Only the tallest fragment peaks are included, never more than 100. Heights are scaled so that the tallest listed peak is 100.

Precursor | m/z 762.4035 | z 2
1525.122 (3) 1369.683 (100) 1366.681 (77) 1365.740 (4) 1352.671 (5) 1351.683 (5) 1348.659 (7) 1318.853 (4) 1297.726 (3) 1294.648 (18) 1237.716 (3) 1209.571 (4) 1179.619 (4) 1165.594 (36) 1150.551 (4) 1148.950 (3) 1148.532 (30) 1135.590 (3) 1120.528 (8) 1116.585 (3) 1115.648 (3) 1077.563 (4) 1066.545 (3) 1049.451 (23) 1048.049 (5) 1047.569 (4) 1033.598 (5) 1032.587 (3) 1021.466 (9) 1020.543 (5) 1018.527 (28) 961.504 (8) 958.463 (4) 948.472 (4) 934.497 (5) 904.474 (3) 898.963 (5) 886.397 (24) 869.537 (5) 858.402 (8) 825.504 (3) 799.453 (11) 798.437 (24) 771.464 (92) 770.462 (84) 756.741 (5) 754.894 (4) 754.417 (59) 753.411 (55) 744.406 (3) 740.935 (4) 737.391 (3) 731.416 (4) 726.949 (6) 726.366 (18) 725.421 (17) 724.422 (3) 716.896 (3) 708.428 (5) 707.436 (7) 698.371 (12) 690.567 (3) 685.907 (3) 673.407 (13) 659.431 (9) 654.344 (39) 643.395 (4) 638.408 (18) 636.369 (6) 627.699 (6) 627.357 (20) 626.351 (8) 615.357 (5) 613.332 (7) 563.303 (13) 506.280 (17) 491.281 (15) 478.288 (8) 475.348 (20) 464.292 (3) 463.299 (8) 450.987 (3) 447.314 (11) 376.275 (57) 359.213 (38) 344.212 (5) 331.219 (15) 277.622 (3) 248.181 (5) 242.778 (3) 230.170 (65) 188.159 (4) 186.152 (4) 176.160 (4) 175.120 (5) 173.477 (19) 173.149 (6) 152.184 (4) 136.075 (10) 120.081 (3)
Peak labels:
y1 +K[+229.1629]	376.275
y2 +V	475.348
y3 +Y	638.408
y4 +C[+57.0215]	798.437
y5 +Y	961.504
y6 +G	1018.527
y7 +F	1165.594
b1 +[+229.1629]-E	359.213
b2 +F	506.280
b3 +G	563.303
b4 +Y	726.366
b5 +C[+57.0215]	886.397
b6 +Y	1049.451
b7 +V	1148.532
a1	331.219
a2	478.288
a4	698.371
a5	858.402
a6	1021.466
a7	1120.528
Imm-F	120.081
Imm-Y	136.075
tag ion	230.170
Candidates: {"[+229.1629]-EFGYC[+57.0215]YVK[+229.1629]": "firm"}
Modified residues: a TMT 6/10/11-plex tag on the N-terminus, carbamidomethylation on C5 and a TMT 6/10/11-plex tag on K8
Calculated monoisotopic mass: 1522.7896 Da
Matched intensity: 35%
Cleavages seen: 7 of 7
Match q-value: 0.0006
From protein: SRCR domain-containing protein (CHLRE_10g420850v5, A0A2K3D963)
Residues: 490-497
Species: Chlamydomonas reinhardtii
Observed mass: 1522.792 Da
Order taken from the database: none
Likely also present: [+229.1629]-GGFYVPPEAK[+229.1629] [z=2] - b2 344.212, y2 447.314, b3 491.281, b4 654.344, y4 673.407, b5 753.411, y5 770.462, y7 1032.587

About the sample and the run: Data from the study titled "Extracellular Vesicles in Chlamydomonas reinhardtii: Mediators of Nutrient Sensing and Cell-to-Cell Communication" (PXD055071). The sample comes from Chlamydomonas reinhardtii. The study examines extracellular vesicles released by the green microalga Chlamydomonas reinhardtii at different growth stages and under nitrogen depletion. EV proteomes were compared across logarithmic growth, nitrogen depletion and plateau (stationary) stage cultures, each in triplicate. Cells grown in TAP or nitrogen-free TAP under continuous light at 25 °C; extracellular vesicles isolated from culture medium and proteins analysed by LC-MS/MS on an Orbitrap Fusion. The digestion used trypsin. Note that the data were acquired on Orbitrap Fusion with HCD fragmentation.